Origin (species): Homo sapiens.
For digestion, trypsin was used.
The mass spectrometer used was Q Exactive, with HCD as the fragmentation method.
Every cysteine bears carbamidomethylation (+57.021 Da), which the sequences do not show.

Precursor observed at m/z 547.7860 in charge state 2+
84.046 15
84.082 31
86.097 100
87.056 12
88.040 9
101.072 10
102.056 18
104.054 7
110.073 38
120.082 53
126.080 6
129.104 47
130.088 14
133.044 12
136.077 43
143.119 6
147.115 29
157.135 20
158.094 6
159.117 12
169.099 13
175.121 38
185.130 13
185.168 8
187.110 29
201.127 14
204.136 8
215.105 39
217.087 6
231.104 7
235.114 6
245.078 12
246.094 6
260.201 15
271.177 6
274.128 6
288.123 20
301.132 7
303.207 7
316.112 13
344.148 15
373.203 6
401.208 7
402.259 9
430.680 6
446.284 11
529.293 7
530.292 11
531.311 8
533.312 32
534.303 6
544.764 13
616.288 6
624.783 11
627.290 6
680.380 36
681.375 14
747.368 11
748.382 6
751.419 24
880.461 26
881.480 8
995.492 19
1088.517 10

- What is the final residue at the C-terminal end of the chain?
  Arginine (R).

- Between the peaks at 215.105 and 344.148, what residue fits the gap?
  A gap of 129.043 fits glutamate (E), residue mass 129.043.

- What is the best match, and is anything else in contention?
  * VDEAFSSLAR - 0.99

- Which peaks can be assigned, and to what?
  175.121 [y1], 533.312 [y5], 680.380 [y6], 751.419 [y7], 880.461 [y8], 995.492 [y9], 215.105 [b2], 344.148 [b3], 158.094 [y1-NH3], 187.110 [a2], 84.046 [Imm-E-H2O], 86.097 [Imm-L/I], 88.040 [Imm-D], 102.056 [Imm-E], 120.082 [Imm-F]

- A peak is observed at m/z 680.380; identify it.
  You are looking at y6 at m/z 680.380, which corresponds to the last 6 residues (FSSLAR), charge 1+.

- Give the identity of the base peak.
  Identity of m/z 86.097: Imm-L/I - the immonium ion of leucine or isoleucine.